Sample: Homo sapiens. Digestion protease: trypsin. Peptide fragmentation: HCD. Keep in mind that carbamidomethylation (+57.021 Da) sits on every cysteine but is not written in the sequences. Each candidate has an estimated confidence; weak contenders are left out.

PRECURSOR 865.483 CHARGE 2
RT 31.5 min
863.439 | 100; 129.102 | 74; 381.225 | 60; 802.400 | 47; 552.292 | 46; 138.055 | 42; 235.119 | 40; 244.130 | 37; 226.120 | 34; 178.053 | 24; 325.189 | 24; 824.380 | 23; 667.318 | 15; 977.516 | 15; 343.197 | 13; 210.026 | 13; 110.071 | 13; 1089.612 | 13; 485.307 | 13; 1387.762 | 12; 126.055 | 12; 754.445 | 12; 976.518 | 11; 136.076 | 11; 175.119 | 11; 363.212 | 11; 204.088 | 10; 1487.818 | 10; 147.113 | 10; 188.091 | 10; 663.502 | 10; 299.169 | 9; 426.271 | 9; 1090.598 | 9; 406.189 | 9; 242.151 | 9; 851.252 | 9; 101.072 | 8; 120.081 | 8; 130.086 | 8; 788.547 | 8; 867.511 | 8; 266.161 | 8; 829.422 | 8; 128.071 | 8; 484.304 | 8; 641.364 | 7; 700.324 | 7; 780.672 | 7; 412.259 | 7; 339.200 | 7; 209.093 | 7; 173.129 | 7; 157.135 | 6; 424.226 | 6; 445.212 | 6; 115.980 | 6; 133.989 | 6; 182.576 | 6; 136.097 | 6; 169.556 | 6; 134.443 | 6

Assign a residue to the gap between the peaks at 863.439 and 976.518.
Observed difference: 113.079. Matching residue: leucine or isoleucine (L/I). Residue mass: 113.084.

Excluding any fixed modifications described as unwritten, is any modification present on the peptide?
No modifications to list.

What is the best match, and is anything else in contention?
DKVGLQILPVDGNPHK
P(correct): 0.99

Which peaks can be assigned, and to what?
147.113 -> y1 | 381.225 -> y3 | 552.292 -> y5 | 667.318 -> y6 | 863.439 -> y8 | 976.518 -> y9 | 1089.612 -> y10 | 1387.762 -> y13 | 244.130 -> b2 | 343.197 -> b3 | 641.364 -> b6 | 754.445 -> b7 | 129.102 -> y1-H2O | 130.086 -> y1-NH3 | 266.161 -> y2-H2O | 363.212 -> y3-H2O | 226.120 -> b2-H2O | 325.189 -> b3-H2O | 235.119 -> int(PH) | 242.151 -> int(LQ) | 299.169 -> int(GLQ) | 412.259 -> int(GLQI) | 101.072 -> immonium Q | 110.071 -> immonium H

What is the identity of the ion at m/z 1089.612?
mz=1089.612; ion=y10; description=the last 10 residues (ILPVDGNPHK), charge 1+

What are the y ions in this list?
y1, y3, y5, y6, y8, y9, y10 and y13.

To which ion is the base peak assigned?
m/z 863.439, ion y8, the last 8 residues (PVDGNPHK), charge 1+.